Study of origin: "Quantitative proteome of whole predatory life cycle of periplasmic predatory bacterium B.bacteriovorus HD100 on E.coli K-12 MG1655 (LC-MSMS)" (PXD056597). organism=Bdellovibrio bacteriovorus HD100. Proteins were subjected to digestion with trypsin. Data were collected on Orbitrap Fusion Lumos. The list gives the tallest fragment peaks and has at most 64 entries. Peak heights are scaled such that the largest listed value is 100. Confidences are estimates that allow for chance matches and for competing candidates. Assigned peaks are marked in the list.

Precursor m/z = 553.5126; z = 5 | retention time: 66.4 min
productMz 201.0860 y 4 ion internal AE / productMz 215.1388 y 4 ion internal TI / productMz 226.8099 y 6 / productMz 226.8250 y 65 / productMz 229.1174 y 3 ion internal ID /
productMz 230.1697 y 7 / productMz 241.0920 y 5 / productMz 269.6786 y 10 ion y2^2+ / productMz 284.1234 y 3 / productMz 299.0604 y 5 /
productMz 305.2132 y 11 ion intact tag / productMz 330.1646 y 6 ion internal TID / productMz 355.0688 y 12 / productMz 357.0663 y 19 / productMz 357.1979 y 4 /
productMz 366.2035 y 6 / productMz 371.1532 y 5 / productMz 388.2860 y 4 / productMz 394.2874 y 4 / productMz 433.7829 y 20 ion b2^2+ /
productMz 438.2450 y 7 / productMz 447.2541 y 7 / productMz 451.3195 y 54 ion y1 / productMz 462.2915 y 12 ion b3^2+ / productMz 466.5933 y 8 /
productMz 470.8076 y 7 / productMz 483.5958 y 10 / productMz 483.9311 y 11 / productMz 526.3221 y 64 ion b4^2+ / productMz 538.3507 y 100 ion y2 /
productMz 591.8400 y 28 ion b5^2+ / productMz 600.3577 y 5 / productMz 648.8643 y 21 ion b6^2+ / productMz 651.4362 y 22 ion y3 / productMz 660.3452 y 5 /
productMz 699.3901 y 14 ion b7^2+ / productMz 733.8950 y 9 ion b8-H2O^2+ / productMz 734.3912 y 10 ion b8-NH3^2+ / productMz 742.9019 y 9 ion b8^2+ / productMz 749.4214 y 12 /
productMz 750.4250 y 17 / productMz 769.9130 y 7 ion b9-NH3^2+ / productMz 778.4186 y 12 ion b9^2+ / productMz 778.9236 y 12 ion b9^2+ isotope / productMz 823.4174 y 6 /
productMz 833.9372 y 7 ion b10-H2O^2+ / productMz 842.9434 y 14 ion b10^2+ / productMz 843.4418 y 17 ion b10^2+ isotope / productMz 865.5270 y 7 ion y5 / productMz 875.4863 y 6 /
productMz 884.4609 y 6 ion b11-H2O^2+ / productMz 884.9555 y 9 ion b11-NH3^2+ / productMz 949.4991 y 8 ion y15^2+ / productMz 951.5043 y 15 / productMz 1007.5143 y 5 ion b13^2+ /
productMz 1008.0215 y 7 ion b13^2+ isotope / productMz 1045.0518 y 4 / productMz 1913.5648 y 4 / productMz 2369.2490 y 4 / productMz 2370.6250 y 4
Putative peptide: [TMTpro]-EK[TMTpro]GQMNTSAETIDVLSK[TMTpro]
Assignment confidence: very strong, 99%
Modifications: a TMTpro tag on the N-terminus, a TMTpro tag on K2 and a TMTpro tag on K17
Molecular formula: C100[13C]21H206N24[15N]6O39S
Calculated monoisotopic mass: 2762.5306 Da
Precursor error: -1.4 ppm
Intensity explained: 65%
Bonds covered: 14 of 16
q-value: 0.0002
From protein: Transcription factor CBF/NF-Y/archaeal histone domain-containing protein (Bd0055, Q6MRM1)
Species: Bdellovibrio bacteriovorus
Precursor neutral mass: 2762.527 Da
Residues whose order the peaks leave open: E1-K2, T11-I12